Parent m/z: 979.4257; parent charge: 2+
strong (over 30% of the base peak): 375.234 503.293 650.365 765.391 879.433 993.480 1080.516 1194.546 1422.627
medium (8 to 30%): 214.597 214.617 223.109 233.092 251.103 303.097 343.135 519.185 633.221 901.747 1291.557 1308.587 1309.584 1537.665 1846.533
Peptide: YSGNNNNNSNNDFQK(lac)R (0.90)
Formula: C78H116N28O32; Calculated monoisotopic mass: 1956.8310 Da; Error: +3.0 ppm; Protein: Thyroid hormone receptor-associated protein 3 (THRAP3, Q9Y2W1); Taxon: Homo sapiens; Termini: one end was not made by the enzyme
Annotation:
375.234,y2
503.293,y3
650.365,y4
765.391,y5
879.433,y6
993.480,y7
1080.516,y8
1194.546,y9
1308.587,y10
1422.627,y11
251.103,b2
1291.557,y10-NH3
233.092,b2-H2O
519.185,b5-NH3
633.221,b6-NH3
223.109,a2
343.135,internal NNN
1309.584,y10 M+1

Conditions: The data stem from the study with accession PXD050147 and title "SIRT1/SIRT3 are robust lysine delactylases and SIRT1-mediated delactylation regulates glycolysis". The origin of the sample is Homo sapiens. Sample conditions: strain: HepG2; material: cells; health: hepatoblastoma; genotype: SIRT1 knockout; extract: lysine lactylation peptide enrichment (pan anti-Kla). The protein sample was treated with trypsin for digestion. The instrument in this experiment was Q Exactive HF; ions were fragmented by HCD.